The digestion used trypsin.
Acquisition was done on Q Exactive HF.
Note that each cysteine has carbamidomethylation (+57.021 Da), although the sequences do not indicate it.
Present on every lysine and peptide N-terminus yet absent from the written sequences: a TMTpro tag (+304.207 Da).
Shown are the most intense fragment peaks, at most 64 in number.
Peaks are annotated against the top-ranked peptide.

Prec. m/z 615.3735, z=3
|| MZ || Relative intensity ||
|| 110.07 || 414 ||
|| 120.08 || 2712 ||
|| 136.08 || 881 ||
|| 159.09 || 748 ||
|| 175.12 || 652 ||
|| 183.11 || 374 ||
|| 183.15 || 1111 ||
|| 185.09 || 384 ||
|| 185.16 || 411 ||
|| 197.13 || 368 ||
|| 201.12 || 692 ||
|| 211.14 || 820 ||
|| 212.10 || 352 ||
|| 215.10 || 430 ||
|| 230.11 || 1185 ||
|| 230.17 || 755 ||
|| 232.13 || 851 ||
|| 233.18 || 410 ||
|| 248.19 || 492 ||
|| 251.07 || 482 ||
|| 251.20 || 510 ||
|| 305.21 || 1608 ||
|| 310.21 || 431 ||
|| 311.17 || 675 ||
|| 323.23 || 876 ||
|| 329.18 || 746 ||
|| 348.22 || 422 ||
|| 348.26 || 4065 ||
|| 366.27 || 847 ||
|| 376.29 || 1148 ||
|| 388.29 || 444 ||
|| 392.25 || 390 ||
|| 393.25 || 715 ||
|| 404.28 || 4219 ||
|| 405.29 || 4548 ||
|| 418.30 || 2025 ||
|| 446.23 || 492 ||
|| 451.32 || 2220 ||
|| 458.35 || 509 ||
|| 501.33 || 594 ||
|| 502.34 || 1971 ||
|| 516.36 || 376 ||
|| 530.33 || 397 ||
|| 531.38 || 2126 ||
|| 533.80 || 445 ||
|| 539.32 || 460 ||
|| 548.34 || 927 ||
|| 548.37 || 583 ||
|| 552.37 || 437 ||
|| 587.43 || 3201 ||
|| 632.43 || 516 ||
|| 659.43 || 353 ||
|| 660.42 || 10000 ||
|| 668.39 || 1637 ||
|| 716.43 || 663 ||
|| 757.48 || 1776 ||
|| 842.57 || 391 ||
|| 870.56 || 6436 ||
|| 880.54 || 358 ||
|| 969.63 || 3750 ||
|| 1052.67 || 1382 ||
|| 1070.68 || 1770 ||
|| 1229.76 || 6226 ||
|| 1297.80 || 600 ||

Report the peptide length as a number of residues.
The peptide has 14 residues.

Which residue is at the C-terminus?
N, that is, asparagine.

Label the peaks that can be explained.
y2 at 232.13; b1 at 418.30; b2 at 531.38; b3 at 660.42; b4 at 757.48; b5 at 870.56; b6 at 969.63; b7 at 1070.68; b9 at 1297.80; y2-NH3 at 215.10; b7-H2O at 1052.67; a3 at 632.43; a5 at 842.57; PLV internal at 310.21; VTQ-H2O internal at 311.17; VTQ internal at 329.18; PLVTQ internal at 539.32; cleaved tag at 305.21

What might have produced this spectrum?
{"LLEPLVTQVTTLVN": "near certain"}

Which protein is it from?
Catenin alpha-2 (Ctnna2, A0ABK0LFY4), residues 40 to 53 (other genes whose proteins hold it: 3).

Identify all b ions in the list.
b1, b2, b3, b4, b5, b6, b7 and b9.